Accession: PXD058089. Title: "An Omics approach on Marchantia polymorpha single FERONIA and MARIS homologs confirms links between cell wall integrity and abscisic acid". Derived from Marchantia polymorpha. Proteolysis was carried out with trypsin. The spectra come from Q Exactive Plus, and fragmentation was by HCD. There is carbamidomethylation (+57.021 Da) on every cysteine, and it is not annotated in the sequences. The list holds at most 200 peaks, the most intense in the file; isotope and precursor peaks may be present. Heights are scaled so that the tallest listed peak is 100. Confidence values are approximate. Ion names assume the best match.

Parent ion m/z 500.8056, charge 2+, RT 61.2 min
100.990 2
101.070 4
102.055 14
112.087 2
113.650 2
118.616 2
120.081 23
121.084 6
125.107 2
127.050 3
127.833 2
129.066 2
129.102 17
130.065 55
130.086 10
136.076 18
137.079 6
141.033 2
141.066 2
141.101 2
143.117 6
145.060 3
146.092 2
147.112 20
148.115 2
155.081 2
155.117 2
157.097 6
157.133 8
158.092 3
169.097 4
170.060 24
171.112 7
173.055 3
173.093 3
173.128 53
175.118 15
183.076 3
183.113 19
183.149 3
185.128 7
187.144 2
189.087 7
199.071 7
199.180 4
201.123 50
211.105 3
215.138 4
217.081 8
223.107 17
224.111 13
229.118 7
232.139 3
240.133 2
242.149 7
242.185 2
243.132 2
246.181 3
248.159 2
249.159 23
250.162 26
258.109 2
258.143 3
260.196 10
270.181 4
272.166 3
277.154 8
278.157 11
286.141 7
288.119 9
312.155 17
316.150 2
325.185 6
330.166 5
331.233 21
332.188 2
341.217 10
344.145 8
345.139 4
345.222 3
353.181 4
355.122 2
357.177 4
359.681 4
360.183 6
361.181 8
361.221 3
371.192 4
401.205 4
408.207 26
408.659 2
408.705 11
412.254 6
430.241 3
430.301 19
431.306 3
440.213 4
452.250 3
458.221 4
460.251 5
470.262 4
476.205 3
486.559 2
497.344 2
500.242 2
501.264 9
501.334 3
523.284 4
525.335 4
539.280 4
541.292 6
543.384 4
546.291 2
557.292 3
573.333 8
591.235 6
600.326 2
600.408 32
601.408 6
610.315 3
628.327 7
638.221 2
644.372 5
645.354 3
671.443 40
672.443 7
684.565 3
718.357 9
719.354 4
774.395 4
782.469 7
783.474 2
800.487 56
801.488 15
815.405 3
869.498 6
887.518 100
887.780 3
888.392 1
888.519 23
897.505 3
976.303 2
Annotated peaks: 147.112 (y1); 260.196 (y2); 331.233 (y3); 430.301 (y4); 543.384 (y5); 600.408 (y6); 671.443 (y7); 800.487 (y8); 887.518 (y9); 201.123 (b2); 330.166 (b3); 401.205 (b4); 458.221 (b5); 129.102 (y1-H2O); 130.086 (y1-NH3); 242.185 (y2-H2O); 782.469 (y8-H2O); 869.498 (y9-H2O); 183.113 (b2-H2O); 312.155 (b3-H2O); 440.213 (b5-H2O); 173.128 (a2); 101.070 (internal AG-CO); 129.066 (internal AG); 143.117 (internal GI-CO); 157.133 (internal AL-CO); 171.112 (internal GI); 185.128 (internal AL); 189.087 (internal SE-CO); 199.071 (internal SE-H2O); 217.081 (internal SE); 242.149 (internal AGI); 258.109 (internal EAG); 270.181 (internal GIV); 288.119 (internal SEA); 341.217 (internal AGIV); 345.139 (internal SEAG); 371.192 (internal EAGI); 102.055 (immonium E); 148.115 (y1 13C); 431.306 (y4 13C); 601.408 (y6 13C); 672.443 (y7 13C); 783.474 (y8-H2O 13C); 801.488 (y8 13C); 888.519 (y9 13C)
Suggested sequence: ISEAGIVALK, near certain, 99%
PTMs: none
Formula: C45H81N11O14
Calculated monoisotopic mass: 999.5964 Da
Bonds covered: 9 of 9
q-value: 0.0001
Stretches of unproven order: none